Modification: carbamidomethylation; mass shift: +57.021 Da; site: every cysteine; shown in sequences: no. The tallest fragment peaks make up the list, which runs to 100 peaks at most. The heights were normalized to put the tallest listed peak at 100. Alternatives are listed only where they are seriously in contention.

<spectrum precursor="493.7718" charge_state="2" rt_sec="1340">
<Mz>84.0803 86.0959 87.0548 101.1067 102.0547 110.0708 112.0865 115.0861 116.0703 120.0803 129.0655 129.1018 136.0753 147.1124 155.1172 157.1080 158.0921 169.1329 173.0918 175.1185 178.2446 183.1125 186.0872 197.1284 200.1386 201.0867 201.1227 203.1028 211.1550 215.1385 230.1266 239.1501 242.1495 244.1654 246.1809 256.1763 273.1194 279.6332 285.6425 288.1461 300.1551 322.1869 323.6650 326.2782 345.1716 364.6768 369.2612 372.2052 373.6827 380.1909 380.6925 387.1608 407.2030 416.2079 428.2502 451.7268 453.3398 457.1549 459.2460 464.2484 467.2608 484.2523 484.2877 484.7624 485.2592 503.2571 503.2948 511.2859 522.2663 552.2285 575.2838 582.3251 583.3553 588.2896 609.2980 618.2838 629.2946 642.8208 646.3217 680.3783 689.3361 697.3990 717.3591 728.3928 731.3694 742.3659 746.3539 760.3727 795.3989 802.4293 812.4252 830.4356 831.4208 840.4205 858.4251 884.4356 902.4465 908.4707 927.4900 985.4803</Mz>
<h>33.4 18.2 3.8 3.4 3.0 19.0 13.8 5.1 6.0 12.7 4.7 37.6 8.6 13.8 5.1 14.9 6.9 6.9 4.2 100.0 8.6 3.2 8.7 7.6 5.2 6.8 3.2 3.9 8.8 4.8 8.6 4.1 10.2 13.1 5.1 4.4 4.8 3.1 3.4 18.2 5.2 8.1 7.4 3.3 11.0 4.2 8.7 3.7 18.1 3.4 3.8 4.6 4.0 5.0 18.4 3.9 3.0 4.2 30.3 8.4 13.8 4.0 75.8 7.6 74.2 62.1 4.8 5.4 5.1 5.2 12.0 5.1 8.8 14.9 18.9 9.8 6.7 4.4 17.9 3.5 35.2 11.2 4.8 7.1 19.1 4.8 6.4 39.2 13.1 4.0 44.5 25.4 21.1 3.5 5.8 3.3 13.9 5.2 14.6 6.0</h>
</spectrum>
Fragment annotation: y1 175.1185 | y4 503.2571 | y5 618.2838 | y6 731.3694 | y7 830.4356 | b2 256.1763 | b3 369.2612 | b4 484.2877 | b5 583.3553 | b6 697.3990 | b7 812.4252 | y1-H2O 157.1080 | y1-NH3 158.0921 | y2-NH3 273.1194 | y3-NH3 387.1608 | b2-NH3 239.1501 | b4-NH3 467.2608 | b6-NH3 680.3783 | b7-NH3 795.3989 | parent-H2O 2+ 484.7624 | parent-NH3 2+ 485.2592 | imm. L/I 86.0959 | imm. N 87.0548 | imm. R-NH3 112.0865
Candidates, best first:
1. RVLDVNDR (99%)
Modified residues: none
Chemical formula: C40H71N15O14
Precursor mass error: -1.5 ppm
Explained intensity: 44%
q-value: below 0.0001
From protein: Formate--tetrahydrofolate ligase (fhs, A0A2D3NBK1)
Location: 164-171
Species: Prevotella intermedia
Likely interfering peptide: KAEVM(ox)AAATEHFR [z=3] - b2 200.1386 | y2 322.1869 | b4 428.2502 | y3 459.2460 | b5 575.2838 | y4 588.2896 | b6 646.3217 | y5 689.3361 | b7 717.3591 | y6 760.3727 | y8 902.4465

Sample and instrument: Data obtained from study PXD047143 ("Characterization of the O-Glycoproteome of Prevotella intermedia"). Sample origin: Prevotella intermedia ATCC 25611 = DSM 20706. Conditions of this sample: strain: ATCC 25611. The protease used was trypsin. Acquisition instrument: Orbitrap Fusion Lumos.